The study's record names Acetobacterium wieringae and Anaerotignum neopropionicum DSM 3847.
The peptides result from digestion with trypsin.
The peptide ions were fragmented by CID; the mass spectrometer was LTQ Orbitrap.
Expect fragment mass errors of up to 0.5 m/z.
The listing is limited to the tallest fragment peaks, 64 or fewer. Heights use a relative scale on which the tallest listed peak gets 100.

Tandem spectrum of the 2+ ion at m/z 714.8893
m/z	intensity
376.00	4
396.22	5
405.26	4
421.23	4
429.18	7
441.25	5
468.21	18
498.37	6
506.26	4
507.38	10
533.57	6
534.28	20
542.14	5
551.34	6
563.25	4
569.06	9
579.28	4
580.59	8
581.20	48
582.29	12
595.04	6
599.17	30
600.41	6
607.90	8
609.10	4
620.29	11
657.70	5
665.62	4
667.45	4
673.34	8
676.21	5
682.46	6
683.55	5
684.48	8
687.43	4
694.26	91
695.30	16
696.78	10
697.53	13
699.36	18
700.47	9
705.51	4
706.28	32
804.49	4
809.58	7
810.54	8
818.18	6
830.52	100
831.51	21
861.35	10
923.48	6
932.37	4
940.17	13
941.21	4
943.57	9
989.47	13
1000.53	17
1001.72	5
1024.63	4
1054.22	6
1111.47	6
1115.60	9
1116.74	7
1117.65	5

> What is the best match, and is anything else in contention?
ITVDGIIPSQTER
Estimated confidence: confident, 99%
Close rivals: none in contention

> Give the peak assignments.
{"405.26": "y3+", "429.18": "b4+", "468.21": "b5-H2O+", "607.90": "y11++", "620.29": "y5+", "684.48": "a7+", "699.36": "y6-H2O+", "700.47": "y6-H2O+ isotope", "706.28": "prec-H2O++", "809.58": "b8+", "830.52": "y7+", "831.51": "y7+ isotope", "943.57": "y8+", "1000.53": "y9+", "1001.72": "y9+ isotope", "1024.63": "b10+", "1115.60": "y10+", "1116.74": "y10+ isotope"}

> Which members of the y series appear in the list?
y3, y5, y7, y8, y9, y10 and y11.

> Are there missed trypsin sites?
Zero missed sites.

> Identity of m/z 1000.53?
m/z 1000.53, ion y9+, the last 9 residues (GIIPSQTER), charge 1+.

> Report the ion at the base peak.
The ion y7+ gives the peak at m/z 830.52; it corresponds to the last 7 residues (IPSQTER), charge 1+.